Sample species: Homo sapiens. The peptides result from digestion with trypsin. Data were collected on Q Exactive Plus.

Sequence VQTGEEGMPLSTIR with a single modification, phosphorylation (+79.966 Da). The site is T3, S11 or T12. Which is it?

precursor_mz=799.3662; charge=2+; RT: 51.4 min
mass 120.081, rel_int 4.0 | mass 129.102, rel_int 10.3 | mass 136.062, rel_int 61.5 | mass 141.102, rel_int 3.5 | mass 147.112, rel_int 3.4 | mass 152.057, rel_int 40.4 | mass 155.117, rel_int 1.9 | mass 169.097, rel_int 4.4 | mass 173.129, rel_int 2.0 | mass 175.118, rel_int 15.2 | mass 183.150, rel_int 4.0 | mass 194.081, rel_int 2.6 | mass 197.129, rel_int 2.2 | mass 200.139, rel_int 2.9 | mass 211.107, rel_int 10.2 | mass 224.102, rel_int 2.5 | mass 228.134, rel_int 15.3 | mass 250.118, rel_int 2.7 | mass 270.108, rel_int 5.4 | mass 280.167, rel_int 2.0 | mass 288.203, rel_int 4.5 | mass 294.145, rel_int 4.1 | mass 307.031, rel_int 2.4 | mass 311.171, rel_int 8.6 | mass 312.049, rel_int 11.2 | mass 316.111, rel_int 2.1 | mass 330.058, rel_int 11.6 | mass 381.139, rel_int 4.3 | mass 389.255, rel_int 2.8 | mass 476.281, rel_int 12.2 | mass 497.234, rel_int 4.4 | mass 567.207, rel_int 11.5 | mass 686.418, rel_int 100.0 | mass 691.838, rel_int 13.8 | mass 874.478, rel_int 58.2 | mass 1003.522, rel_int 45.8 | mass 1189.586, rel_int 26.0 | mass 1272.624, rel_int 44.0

Ion evidence (y6+ at 686.418, y8+ at 874.478 and y9+ at 1003.522) fits T3, not S11. y6+ at 686.418, y8+ at 874.478 and y9+ at 1003.522 will fit T3 but will not fit T12. The modification is on T3: VQT[Phospho]GEEGMPLSTIR.

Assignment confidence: 0.99
Labelled peaks:
ion	m/z
y6+	686.418
y8+	874.478
y9+	1003.522
y12-H3PO4+	1272.624
y11+	1189.586
b2+	228.134
y1+	175.118
y4+	476.281
b2-NH3+	211.107
b3-H3PO4+	311.171
y2+	288.203
b5-H3PO4+	497.234
a2+	200.139
int GEE	316.111